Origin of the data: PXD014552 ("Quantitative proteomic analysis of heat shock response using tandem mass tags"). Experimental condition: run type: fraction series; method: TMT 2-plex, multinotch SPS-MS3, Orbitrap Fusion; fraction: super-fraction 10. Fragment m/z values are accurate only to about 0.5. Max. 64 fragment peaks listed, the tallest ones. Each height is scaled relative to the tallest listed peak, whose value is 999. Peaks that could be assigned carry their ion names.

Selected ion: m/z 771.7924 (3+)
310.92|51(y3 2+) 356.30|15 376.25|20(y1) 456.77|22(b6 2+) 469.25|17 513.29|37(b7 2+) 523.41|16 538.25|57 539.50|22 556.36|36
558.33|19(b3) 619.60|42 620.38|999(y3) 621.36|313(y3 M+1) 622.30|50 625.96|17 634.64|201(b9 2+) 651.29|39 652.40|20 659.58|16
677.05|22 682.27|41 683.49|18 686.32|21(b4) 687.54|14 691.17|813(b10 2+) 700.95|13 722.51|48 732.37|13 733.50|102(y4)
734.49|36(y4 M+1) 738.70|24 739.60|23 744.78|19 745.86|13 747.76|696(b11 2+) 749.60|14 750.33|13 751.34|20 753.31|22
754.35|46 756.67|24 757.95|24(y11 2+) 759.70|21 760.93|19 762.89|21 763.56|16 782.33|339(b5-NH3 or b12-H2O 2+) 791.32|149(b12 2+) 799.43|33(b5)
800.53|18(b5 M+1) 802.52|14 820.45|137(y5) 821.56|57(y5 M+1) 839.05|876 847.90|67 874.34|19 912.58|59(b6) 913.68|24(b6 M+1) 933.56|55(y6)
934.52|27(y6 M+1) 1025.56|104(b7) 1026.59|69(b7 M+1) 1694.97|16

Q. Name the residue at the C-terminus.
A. Lysine, symbol K.

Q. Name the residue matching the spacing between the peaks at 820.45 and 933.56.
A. It works out to 113.11, which fits leucine or isoleucine (L/I) (residue mass 113.08).

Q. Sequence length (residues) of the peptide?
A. 16 residues in total.

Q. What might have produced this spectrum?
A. [TMT6plex]-DNVQLLINQLLSLPM[Oxidation]K[TMT6plex]
Probability: 99%
Alternatives: n/a

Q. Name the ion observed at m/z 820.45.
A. Ion y5 is the peak at m/z 820.45: the last 5 residues (SLPMK), charge 1+.

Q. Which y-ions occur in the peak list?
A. y1, y3, y4, y5, y6 and y11.

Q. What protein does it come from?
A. Regulator of ribosome biosynthesis (RRS1, Q08746), residues 56 to 71.

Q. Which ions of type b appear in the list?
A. b3, b4, b5, b6, b7, b9, b10, b11 and b12.